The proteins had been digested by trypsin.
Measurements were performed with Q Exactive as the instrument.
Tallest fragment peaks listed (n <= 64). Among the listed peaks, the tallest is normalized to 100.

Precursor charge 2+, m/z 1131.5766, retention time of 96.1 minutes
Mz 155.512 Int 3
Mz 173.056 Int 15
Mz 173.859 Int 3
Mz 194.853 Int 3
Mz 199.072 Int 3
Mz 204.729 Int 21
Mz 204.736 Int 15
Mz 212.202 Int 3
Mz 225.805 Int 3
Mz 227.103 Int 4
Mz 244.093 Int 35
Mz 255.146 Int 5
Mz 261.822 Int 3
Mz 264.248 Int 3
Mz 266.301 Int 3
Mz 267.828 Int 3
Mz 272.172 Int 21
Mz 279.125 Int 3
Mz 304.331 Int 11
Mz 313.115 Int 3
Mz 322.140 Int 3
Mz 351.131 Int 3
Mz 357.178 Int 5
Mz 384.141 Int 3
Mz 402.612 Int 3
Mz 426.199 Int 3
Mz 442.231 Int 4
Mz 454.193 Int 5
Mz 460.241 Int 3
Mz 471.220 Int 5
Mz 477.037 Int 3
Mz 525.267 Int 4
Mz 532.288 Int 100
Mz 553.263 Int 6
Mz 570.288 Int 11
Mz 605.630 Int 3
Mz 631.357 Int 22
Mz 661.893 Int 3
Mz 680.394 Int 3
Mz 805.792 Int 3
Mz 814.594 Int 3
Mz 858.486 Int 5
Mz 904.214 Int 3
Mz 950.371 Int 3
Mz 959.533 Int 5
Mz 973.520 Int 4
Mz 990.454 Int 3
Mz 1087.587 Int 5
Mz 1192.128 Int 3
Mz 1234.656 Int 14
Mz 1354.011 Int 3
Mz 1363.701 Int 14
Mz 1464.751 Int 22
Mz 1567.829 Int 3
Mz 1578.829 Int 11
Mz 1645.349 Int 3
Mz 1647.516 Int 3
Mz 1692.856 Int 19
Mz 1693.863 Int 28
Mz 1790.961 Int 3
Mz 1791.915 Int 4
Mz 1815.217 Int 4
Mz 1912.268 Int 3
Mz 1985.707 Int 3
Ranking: {"DGALNVDITEFQTNLVPYPR": 0.50, "DGALNVDLTEFQTNLVPYPR": 0.50}
Leucine and isoleucine cannot be told apart here.
Fragment matches, taking the likeliest candidate:
ion	m/z
b2	173.056
b3	244.093
y2-NH3	255.146
y2	272.172
b4	357.178
internal LNVD	442.231
b5-NH3	454.193
b5	471.220
y4	532.288
b6-NH3	553.263
b6	570.288
y5	631.357
y7	858.486
y8	959.533
y9	1087.587
y10	1234.656
y11	1363.701
y12	1464.751
y14	1692.856
y14+i	1693.863
y15	1791.915